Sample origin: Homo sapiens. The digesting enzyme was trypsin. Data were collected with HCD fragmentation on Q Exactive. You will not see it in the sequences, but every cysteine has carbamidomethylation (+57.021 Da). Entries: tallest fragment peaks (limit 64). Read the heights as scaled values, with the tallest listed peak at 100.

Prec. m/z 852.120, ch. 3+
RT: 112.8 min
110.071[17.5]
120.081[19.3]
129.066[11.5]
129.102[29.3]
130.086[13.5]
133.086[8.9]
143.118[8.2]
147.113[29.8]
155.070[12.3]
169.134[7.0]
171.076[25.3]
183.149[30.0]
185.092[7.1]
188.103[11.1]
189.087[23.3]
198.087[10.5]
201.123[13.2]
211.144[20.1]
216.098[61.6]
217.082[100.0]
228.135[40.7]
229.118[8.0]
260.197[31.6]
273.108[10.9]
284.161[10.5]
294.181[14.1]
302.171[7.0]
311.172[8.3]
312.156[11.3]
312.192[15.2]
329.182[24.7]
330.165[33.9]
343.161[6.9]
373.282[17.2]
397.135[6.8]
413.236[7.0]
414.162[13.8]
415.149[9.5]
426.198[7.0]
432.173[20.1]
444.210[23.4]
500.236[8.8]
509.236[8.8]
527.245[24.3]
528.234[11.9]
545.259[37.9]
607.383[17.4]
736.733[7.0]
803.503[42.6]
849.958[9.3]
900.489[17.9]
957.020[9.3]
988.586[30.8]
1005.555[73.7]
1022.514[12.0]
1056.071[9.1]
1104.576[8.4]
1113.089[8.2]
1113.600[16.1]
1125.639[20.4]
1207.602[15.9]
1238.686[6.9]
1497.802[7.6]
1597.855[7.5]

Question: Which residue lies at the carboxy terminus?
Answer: Lysine, written K.

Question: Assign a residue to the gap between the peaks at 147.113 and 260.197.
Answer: Delta = 113.084; match: leucine or isoleucine (L/I) (residue mass 113.084).

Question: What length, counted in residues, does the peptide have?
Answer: Residues: 24.

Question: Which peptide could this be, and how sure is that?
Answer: TDINTPLTTTSGNLHGQPVSFLLK (0.99)

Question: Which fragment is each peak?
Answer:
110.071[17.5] immonium H
120.081[19.3] immonium F
129.066[11.5] unassigned
129.102[29.3] y1-H2O
130.086[13.5] y1-NH3
133.086[8.9] unassigned
143.118[8.2] unassigned
147.113[29.8] y1
155.070[12.3] unassigned
169.134[7.0] unassigned
171.076[25.3] unassigned
183.149[30.0] int. PL-CO
185.092[7.1] unassigned
188.103[11.1] int. NT-CO
189.087[23.3] a2
198.087[10.5] int. NT-H2O
201.123[13.2] int. DI-CO
211.144[20.1] int. PL
216.098[61.6] int. NT
217.082[100.0] b2
228.135[40.7] int. IN
229.118[8.0] int. DI
260.197[31.6] y2
273.108[10.9] unassigned
284.161[10.5] int. PVS
294.181[14.1] int. TPL-H2O
302.171[7.0] a3
311.172[8.3] int. INT-H2O
312.156[11.3] b3-H2O
312.192[15.2] int. TPL
329.182[24.7] int. INT
330.165[33.9] b3
343.161[6.9] int. DIN
373.282[17.2] y3
397.135[6.8] unassigned
413.236[7.0] int. TPLT
414.162[13.8] unassigned
415.149[9.5] unassigned
426.198[7.0] b4-H2O
432.173[20.1] unassigned
444.210[23.4] b4
500.236[8.8] unassigned
509.236[8.8] unassigned
527.245[24.3] b5-H2O
528.234[11.9] b5-NH3
545.259[37.9] b5
607.383[17.4] y5
736.733[7.0] unassigned
803.503[42.6] y7
849.958[9.3] y16^2+
900.489[17.9] y17^2+
957.020[9.3] y18^2+
988.586[30.8] y9
1005.555[73.7] y19^2+
1022.514[12.0] unassigned
1056.071[9.1] y20^2+
1104.576[8.4] y21-NH3^2+
1113.089[8.2] y21^2+
1113.600[16.1] y21^2+ iso1
1125.639[20.4] y10
1207.602[15.9] unassigned
1238.686[6.9] unassigned
1497.802[7.6] unassigned
1597.855[7.5] y15